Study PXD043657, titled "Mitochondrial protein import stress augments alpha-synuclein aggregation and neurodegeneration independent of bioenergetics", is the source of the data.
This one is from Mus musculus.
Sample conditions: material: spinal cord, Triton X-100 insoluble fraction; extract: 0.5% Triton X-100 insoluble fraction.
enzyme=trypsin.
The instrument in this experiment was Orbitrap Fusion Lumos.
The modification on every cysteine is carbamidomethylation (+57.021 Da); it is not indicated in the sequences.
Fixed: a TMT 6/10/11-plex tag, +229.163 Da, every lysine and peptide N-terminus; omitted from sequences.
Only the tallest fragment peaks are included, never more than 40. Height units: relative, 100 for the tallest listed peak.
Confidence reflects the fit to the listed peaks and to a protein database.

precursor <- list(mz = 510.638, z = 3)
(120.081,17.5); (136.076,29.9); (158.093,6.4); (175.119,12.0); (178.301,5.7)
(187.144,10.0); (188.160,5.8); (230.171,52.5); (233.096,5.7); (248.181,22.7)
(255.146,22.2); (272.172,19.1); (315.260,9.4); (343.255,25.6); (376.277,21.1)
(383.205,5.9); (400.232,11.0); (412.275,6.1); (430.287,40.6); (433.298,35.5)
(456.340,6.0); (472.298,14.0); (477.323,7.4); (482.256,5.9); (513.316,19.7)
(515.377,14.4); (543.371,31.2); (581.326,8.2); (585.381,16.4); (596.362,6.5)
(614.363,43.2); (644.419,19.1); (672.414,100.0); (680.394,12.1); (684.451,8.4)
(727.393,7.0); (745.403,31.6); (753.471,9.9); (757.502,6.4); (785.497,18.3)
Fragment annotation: 672.41 (b4); 230.17 (intact tag); 614.36 (y5); 430.29 (b2); 745.40 (y6); 543.37 (b3); 343.26 (b1); 255.15 (y2-NH3); 513.32 (y4); 644.42 (a4); 272.17 (y2); 785.50 (b5); 515.38 (a3); 175.12 (y1); 400.23 (y3); 315.26 (a1); 727.39 (y6-H2O); 757.50 (a5); 158.09 (y1-NH3); 412.28 (b2-H2O); 383.21 (y3-NH3); 233.10 (internal MT)
Likeliest peptide: ISLEIMTLQPR - 0.99
Modified residues: only the fixed ones
Chemical formula: C65[13C]4H121N16[15N]O19S
Calculated monoisotopic mass: 1528.8850 Da
Bond coverage: 10 of 10
Species: Mus musculus
Measured neutral mass: 1528.892 Da
Residues the ladder does not order: none